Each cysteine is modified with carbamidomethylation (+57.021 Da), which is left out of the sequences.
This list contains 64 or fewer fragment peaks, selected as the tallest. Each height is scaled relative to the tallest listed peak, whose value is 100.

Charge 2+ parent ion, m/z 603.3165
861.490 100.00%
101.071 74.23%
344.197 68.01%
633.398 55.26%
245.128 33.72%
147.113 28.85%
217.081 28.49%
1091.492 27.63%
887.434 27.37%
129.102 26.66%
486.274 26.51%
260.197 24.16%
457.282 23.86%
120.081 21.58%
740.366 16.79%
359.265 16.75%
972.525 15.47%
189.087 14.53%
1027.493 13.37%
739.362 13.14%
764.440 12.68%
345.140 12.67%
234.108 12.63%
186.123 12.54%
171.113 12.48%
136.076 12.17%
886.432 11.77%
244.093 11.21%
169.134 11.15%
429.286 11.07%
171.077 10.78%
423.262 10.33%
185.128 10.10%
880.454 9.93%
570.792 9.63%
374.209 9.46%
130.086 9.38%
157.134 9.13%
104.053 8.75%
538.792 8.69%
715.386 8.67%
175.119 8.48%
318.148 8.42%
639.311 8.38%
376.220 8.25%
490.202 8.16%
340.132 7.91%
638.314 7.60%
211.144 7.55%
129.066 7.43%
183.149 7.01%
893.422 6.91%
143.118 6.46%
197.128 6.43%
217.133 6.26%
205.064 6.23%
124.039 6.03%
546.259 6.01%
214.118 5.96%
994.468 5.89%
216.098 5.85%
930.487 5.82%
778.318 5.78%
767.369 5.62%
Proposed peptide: TDQPMPLYLK
How sure: 0.99
Modified residues: none
Chemical formula: C55H88N12O16S
Calculated mass: 1204.6162 Da
Mass error: +1.9 ppm
Backbone bonds with an ion: 7 of 9
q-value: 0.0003
Neutral mass: 1204.618 Da
Order not fixed by the main ion series: T1-D2, P6-L7
Matched peaks:
101.071 → Imm-Q
104.053 → Imm-M
129.102 → y(1)-H2O
130.086 → y(1)-NH3
136.076 → Imm-Y
147.113 → y(1)
189.087 → a(2)
217.081 → b(2)
260.197 → y(2)
345.140 → b(3)
374.209 → y(6)-NH3²⁺
423.262 → y(3)
633.398 → y(5)
715.386 → internal-PMPLYL
764.440 → y(6)
861.490 → y(7)
972.525 → y(8)-NH3
Likely co-fragmented peptide: IGM[+15.9949]FTFDTQK, charge 2, m/z 602.29; its peaks: b(2) 171.113, b(3) 318.148, y(3) 376.220, y(5) 638.314, y(6) 739.362, y(7) 886.432

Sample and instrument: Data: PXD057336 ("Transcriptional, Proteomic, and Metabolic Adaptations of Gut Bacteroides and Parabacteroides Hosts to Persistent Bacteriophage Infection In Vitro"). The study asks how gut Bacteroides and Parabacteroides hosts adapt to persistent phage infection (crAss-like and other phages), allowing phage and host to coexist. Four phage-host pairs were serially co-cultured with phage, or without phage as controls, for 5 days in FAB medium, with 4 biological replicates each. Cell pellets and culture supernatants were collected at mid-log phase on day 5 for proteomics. The peptides come from proteins digested with trypsin. These are HCD spectra acquired on Orbitrap Exploris 480.